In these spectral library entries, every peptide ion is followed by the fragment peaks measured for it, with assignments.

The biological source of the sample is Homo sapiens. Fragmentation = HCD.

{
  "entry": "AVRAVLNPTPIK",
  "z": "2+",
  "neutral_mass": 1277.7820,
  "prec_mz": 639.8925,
  "ms2": [[101.0712, 8], [110.0717, 11], [120.0810, 11], [129.1024, 10, "y1-H2O"], [130.0862, 7, "y1-NH3"], [133.0859, 50], [136.0757, 12], [137.1165, 10], [141.1024, 4], [143.1178, 100, "a2"], [147.1128, 17, "y1"], [155.1270, 5], [157.1334, 4], [169.1336, 7], [171.1127, 73, "b2"], [173.1282, 4], [175.1196, 5], [177.1125, 13], [183.1128, 7], [183.1490, 9, "int(PI-CO)"], [185.1273, 14], [185.1648, 8, "int(VL-CO)"], [187.1441, 10], [197.1285, 5], [199.1083, 5, "int(PT)"], [199.1798, 5], [200.1394, 8, "int(LN-CO)"], [211.1077, 5], [211.1443, 5, "int(PI)"], [212.1037, 5, "int(NP)"], [213.1607, 4, "int(VL)"], [215.1380, 9], [216.0983, 6], [223.1082, 4], [226.0824, 6], [228.1341, 35, "int(LN)"], [237.1231, 45], [239.1753, 5], [244.0939, 8], [265.1184, 10], [284.1968, 16, "int(AVL)"], [298.2109, 37], [313.1511, 4, "int(NPT)"], [327.2014, 31, "int(VLN)"], [357.2494, 54, "y3"], [370.1719, 4], [391.7423, 9, "y7++"], [398.2388, 11, "int(AVLN)"], [458.2978, 6, "y4"], [468.2800, 6, "y9-NH3++"], [486.2518, 6], [496.3129, 13], [537.3403, 19, "y5-H2O"], [555.3499, 91, "y5"], [651.3801, 5, "y6-H2O"], [652.3726, 6, "y6-NH3"], [669.3929, 56, "y6"], [770.4277, 34], [782.4766, 86, "y7"], [793.4380, 4], [807.4620, 8], [952.5822, 76, "y9"], [1013.5051, 4], [1014.5114, 5]]
}
Confidence: strong

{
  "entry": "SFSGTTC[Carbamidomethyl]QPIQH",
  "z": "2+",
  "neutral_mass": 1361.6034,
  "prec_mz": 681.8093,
  "ms2": [[101.0713, 6, "immonium Q"], [110.0716, 28, "immonium H"], [120.0810, 20, "immonium F"], [122.0968, 4], [129.1024, 5], [131.1181, 8], [133.0431, 3, "immonium C(cam)"], [136.0759, 5], [137.1163, 7], [143.1180, 3], [144.0809, 3], [145.0605, 4, "int(SG)"], [147.1129, 3], [155.1276, 5], [156.0769, 29, "y1"], [159.0764, 3, "int(GT)"], [162.0914, 7], [171.1127, 3], [173.1286, 8], [175.1194, 4], [183.1499, 5, "int(PI-CO)"], [185.0917, 5], [185.1274, 6], [201.1235, 6], [207.1128, 100, "a2"], [211.1437, 4, "int(PI)"], [223.1557, 4], [228.0980, 3], [235.1077, 30, "b2"], [248.1135, 5], [249.0980, 7], [262.0854, 4, "int(TC[Carbamidomethyl])"], [266.1245, 10, "y2-H2O"], [267.1082, 15, "y2-NH3"], [274.1213, 5], [284.1351, 10, "y2"], [289.0962, 8, "int(C[Carbamidomethyl]Q)"], [291.1660, 6], [304.1308, 4, "b3-H2O"], [311.1351, 3], [322.1406, 4, "b3"], [329.1457, 5], [339.2028, 20, "int(QPI)"], [361.1527, 3, "b4-H2O"], [390.1429, 4, "int(TC[Carbamidomethyl]Q)"], [404.2499, 3], [462.2007, 3, "b5-H2O"], [494.2724, 47, "y4"], [499.2369, 3, "int(C[Carbamidomethyl]QPI)"], [503.2281, 4], [566.7919, 5], [594.4107, 4], [600.3417, 6], [604.3229, 5], [605.3043, 14, "y5-NH3"], [617.2349, 3], [646.3502, 4], [782.3608, 9, "y6"], [883.4084, 10, "y7"], [973.5583, 4], [984.4585, 4, "y8"], [1041.4716, 7, "y9"], [1088.5675, 6], [1128.5121, 8, "y10"]]
}
Confidence: very strong

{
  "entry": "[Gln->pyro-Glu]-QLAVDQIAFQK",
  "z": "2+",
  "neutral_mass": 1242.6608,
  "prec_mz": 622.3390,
  "ms2": [[120.0739, 2], [120.0809, 20, "immonium F"], [122.0808, 2], [129.1021, 6, "y1-H2O"], [130.0859, 11, "y1-NH3"], [133.0859, 2], [136.0757, 5], [143.1175, 17, "int(AV-CO)"], [143.1267, 2], [147.1125, 17, "y1"], [165.1025, 4], [171.1123, 6, "int(AV)"], [175.1192, 3], [185.1285, 2, "int(LA)"], [197.1286, 4, "a2"], [215.1026, 4, "int(VD)"], [219.1117, 3, "int(AF)"], [225.1248, 2, "b2"], [239.1498, 3], [244.0929, 18, "int(DQ)"], [257.1610, 14, "y2-H2O"], [258.1444, 19, "y2-NH3"], [268.1650, 12, "a3"], [275.1707, 17, "y2"], [276.1339, 19, "int(FQ)"], [283.1420, 3], [284.0082, 3], [286.1395, 14, "int(AVD)"], [287.5689, 3], [296.1601, 31, "b3"], [343.1615, 7, "int(VDQ)"], [347.1735, 4, "int(AFQ)"], [357.1777, 5, "int(DQI)"], [367.2354, 27, "a4"], [387.2024, 5], [395.2280, 22, "b4"], [422.2398, 47, "y3"], [428.2123, 12, "int(DQIA)"], [493.2764, 44, "y4"], [510.2610, 20, "b5"], [520.7198, 3], [602.3569, 4], [606.3599, 31, "y5"], [607.3559, 4], [638.3154, 4, "b6"], [717.3923, 16, "y6-NH3"], [727.3950, 4], [734.4203, 23, "y6"], [751.3983, 7, "b7"], [832.4217, 15, "y7-NH3"], [836.4598, 6], [849.4470, 100, "y7"], [948.5212, 10, "y8"], [949.5433, 4], [967.4963, 14]]
}
Confidence: very strong